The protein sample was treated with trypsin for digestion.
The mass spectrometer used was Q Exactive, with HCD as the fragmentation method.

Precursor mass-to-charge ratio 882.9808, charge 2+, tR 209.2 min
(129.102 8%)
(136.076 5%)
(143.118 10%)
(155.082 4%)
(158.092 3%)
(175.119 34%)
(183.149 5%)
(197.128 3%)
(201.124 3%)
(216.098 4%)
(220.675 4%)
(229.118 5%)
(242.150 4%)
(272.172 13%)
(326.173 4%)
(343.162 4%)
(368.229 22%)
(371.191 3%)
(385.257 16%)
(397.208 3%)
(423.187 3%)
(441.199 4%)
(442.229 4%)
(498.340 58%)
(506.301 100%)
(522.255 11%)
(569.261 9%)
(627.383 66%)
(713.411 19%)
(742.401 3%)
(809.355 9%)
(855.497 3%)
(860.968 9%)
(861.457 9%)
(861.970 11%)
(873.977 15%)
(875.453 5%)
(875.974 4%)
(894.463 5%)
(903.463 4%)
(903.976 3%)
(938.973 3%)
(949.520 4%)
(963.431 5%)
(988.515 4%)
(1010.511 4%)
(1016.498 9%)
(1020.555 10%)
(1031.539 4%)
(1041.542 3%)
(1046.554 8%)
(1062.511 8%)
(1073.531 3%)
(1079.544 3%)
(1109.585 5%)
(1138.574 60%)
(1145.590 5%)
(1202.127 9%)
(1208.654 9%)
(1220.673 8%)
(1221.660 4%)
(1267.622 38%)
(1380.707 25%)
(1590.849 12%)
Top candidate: (pyro)-QVETVVDRLDELPIR (prob. 0.99)
PTMs: cyclisation to pyroglutamate on the N-terminus
Molecular formula: C77H129N21O26
Theoretical neutral mass: 1763.9418 Da
Precursor mass error: +3.0 ppm
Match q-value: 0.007
Order not fixed by the main ion series: Q1-E3, V5-D7, P13-I14
Fragment ions:
y1-NH3: 158.092
y1: 175.119
TV internal: 201.124
VE internal: 229.118
y3-NH3: 368.229
y3: 385.257
b4-H2O: 423.187
b4: 441.199
y4: 498.340
y8(2+): 506.301
b5-H2O: 522.255
y5: 627.383
y12(2+): 713.411
y6: 742.401
y7: 855.497
parent-H2O(2+): 873.977
y9-NH3: 1109.585
b10: 1138.574
y10-NH3: 1208.654
b11: 1267.622
b12: 1380.707
b14: 1590.849